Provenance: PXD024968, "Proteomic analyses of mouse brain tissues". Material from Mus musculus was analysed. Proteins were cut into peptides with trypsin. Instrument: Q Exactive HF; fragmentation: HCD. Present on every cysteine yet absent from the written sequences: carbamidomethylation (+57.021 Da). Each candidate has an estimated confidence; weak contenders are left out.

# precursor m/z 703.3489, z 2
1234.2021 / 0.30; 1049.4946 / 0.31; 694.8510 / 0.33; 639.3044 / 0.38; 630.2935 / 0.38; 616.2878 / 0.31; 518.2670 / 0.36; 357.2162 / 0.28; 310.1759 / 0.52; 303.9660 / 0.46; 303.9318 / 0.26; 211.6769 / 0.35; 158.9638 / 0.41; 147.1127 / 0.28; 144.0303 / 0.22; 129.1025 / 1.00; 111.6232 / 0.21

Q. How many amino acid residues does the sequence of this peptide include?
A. Peptide length = 11 residues.

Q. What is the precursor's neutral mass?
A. Neutral mass = 2 × (m/z − 1.00728) = 1404.683 Da.

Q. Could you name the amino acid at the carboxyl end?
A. That is lysine (K).

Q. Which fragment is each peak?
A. 147.1127 = y1 +K, 310.1759 = y2 +Y, 518.2670 = y4 +HA, 1049.4946 = y8, 639.3044 = y10++ +LD, 357.2162 = b3 +KLD, 630.2935 = b10++, 129.1025 = y1-H2O

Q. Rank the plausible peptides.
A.
1) KLDQCKDHAYK 99%

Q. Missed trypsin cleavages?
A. The count is 2, after K1 and K6.

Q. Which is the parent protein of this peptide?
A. Nebulin (Neb, A0A571BF58), residues 479 to 489.

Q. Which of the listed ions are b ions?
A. b3 and b10.

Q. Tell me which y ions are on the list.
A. y1, y2, y4, y8 and y10.